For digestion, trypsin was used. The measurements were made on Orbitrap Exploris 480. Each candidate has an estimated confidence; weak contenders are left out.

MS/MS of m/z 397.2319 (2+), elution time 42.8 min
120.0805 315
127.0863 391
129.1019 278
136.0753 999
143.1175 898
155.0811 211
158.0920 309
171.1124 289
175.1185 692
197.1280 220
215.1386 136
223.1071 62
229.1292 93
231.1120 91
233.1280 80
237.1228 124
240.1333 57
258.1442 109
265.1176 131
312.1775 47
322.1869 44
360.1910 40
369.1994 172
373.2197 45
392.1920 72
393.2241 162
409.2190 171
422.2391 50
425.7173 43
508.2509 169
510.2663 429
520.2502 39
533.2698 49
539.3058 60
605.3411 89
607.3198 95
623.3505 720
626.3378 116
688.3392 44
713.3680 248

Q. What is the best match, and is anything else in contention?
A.
* AVLTSFR: 0.99

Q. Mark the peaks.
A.
mz,ion
143.1175,a2
623.3505,y5
175.1185,y1
510.2663,y4
120.0805,immonium F
158.0920,y1-NH3
171.1124,b2
197.1280,int(LT-H2O)
409.2190,y3
215.1386,int(LT)
605.3411,y5-H2O
392.1920,y3-NH3
312.1775,y5 2+
322.1869,y2
Probable second peptide in the scan: GPYESGSGHSSGLGHR [z=4] - b2 155.0811, y3 369.1994, y5 539.3058, y6 626.3378, y7 713.3680